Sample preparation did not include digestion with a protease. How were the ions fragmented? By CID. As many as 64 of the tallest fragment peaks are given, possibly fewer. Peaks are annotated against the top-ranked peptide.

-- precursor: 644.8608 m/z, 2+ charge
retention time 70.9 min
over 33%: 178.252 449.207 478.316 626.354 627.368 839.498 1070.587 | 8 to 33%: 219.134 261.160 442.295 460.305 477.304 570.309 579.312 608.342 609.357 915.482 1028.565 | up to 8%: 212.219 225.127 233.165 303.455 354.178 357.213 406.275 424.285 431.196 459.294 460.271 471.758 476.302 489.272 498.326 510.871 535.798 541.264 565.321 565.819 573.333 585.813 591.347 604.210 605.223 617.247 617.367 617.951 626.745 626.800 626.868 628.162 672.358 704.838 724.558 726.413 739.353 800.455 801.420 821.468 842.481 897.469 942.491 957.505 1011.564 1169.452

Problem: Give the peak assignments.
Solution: y2+ at 219.134, a2+ at 233.165, b2+ at 261.160, b4+ at 489.272, b9++ at 535.798, b10-H2O++ at 570.309, b10++ at 579.312, b5+ at 617.367, y6+ at 672.358, y7+ at 800.455, b7+ at 842.481, y8-H2O+ at 897.469, y8+ at 915.482, b8+ at 957.505, y9+ at 1028.565, b9+ at 1070.587

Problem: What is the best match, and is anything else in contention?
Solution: {"FLLDKPQDLSI": "confident"}

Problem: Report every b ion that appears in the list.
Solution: b2, b4, b5, b7, b8, b9 and b10.